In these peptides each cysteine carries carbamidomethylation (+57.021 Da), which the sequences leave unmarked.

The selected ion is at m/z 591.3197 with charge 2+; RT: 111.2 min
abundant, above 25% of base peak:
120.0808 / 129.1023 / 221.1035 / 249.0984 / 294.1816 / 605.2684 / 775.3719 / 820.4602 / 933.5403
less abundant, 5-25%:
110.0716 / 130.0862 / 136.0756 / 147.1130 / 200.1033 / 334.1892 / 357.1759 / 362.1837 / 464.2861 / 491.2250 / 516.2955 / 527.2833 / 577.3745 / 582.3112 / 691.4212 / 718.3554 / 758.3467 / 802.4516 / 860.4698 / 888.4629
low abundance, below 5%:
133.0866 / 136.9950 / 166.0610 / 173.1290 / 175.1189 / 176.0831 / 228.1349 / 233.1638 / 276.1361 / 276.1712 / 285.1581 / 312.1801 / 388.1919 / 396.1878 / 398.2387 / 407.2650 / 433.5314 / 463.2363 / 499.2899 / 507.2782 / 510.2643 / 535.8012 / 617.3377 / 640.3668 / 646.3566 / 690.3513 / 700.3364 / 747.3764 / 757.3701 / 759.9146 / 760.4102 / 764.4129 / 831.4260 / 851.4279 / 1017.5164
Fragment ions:
y(1): 147.1130
y(2): 294.1816
y(3): 407.2650
y(4): 464.2861
y(5): 577.3745
y(6): 691.4212
y(7): 820.4602
y(8): 933.5403
y(9)++: 535.8012
b(2): 249.0984
b(3): 362.1837
b(4): 491.2250
b(5): 605.2684
b(6): 718.3554
b(7): 775.3719
b(7)++: 388.1919
b(8): 888.4629
y(1)-H2O: 129.1023
y(1)-NH3: 130.0862
y(2)-H2O: 276.1712
y(7)-H2O: 802.4516
y(9)-NH3++: 527.2833
b(6)-H2O: 700.3364
b(7)-H2O: 757.3701
b(7)-NH3: 758.3467
b(9)-H2O: 1017.5164
a(2): 221.1035
a(3): 334.1892
a(7): 747.3764
parent-H2O++: 582.3112
int NL: 228.1349
int NLG: 285.1581
int LEN: 357.1759
int NLGI: 398.2387
immonium H: 110.0716
immonium F: 120.0808
Possible identities:
1) [-18.0106]-EHLENLGIFK	0.90
Modified residues: cyclisation to pyroglutamate on the N-terminus
Molecular formula: C55H84N14O15
Theoretical neutral mass: 1180.6241 Da
Precursor mass error: +0.7 ppm
Share of listed intensity explained: 84%
Bonds covered: 9 of 9
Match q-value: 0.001
Source protein: Succinate/fumarate mitochondrial transporter (SFC1, P33303)
Protein's organism: Saccharomyces cerevisiae
Measured neutral mass: 1180.625 Da

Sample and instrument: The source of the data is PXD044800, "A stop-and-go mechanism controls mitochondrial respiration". In terms of species, the sample is from Saccharomyces cerevisiae. The proteins were cleaved with trypsin. The data come from Orbitrap Exploris 480.